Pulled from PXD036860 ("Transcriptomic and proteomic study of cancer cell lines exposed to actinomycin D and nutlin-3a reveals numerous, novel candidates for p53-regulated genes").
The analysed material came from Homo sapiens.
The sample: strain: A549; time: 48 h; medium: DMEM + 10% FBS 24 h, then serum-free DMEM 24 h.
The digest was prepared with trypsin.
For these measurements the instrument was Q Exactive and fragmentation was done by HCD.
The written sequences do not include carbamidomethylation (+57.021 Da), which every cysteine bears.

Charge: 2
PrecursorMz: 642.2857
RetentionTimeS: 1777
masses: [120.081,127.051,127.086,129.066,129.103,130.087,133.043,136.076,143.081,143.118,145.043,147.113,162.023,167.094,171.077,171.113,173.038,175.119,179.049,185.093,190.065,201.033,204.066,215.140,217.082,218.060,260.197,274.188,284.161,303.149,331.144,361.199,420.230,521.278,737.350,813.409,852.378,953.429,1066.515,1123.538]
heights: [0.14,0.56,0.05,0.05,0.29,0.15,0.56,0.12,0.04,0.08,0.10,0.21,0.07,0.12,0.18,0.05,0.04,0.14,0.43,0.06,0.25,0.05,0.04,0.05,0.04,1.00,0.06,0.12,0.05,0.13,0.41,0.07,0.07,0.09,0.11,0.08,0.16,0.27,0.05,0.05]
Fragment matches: 147.113 -> y1+ +K; 260.197 -> y2+ +L; 420.230 -> y3+ +C; 521.278 -> y4+ +T; 737.350 -> y6+ +SE; 852.378 -> y7+ +D; 953.429 -> y8+ +T; 1066.515 -> y9+ +L; 1123.538 -> y10+ +G; 218.060 -> b2+ +CG; 331.144 -> b3+ +L; 129.103 -> y1-H2O+; 130.087 -> y1-NH3+; 133.043 -> a1+; 190.065 -> a2+; 303.149 -> a3+; 143.118 -> int(GL-CO); 171.113 -> int(GL); 215.140 -> int(LT); 217.082 -> int(TD)
Match: CGLTDSETCLK
How sure: 99%
Monoisotopic mass: 1282.5533 Da | Error: +2.7 ppm | Intensity explained: 62% | Protein: Mucin-5AC (MUC5AC, P98088) | Residues: 478-488 | Species: Homo sapiens | Measured neutral mass: 1282.557 Da | Order not shown by the fragments: S6-E7